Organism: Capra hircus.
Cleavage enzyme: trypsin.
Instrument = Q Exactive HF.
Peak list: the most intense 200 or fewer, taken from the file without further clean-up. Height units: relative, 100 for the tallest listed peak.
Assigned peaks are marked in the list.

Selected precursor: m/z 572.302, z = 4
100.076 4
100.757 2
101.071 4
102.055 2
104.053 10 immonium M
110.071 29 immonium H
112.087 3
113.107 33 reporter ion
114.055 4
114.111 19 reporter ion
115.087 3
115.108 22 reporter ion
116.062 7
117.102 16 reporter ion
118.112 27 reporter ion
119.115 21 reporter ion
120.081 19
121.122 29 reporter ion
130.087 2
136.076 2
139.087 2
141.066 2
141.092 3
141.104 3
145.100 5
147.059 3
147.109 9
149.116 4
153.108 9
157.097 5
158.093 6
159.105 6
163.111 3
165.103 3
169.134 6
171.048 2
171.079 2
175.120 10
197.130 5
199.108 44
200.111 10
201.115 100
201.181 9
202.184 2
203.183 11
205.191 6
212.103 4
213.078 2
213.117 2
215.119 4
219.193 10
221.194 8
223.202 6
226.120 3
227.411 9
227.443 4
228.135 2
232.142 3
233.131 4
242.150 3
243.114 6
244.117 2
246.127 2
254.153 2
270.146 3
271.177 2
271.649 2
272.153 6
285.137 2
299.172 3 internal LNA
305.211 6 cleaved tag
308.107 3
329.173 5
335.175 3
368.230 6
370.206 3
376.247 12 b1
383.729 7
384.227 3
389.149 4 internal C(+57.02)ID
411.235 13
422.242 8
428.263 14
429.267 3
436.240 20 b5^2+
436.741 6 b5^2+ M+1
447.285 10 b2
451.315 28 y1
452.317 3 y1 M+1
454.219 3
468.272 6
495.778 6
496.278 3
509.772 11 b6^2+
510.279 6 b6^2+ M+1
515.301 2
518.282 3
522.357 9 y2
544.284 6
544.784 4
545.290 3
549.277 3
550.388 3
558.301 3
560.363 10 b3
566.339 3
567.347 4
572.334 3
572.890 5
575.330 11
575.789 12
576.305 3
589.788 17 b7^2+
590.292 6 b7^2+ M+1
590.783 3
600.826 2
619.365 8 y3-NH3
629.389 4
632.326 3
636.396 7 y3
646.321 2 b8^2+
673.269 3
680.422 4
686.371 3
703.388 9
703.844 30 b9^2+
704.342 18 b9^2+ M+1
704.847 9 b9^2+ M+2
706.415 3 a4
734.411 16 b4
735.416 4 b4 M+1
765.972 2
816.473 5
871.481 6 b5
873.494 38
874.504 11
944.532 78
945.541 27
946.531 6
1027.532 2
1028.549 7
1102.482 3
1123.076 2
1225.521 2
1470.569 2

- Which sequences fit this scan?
  (+304.21)-AALC(+71.04)HFC(+57.02)IDMLNAK(+304.21)
Estimated confidence: highly likely

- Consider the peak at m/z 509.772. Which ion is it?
  Peak m/z 509.772 -> b6^2+: the first 6 residues (AALCHF), charge 2+.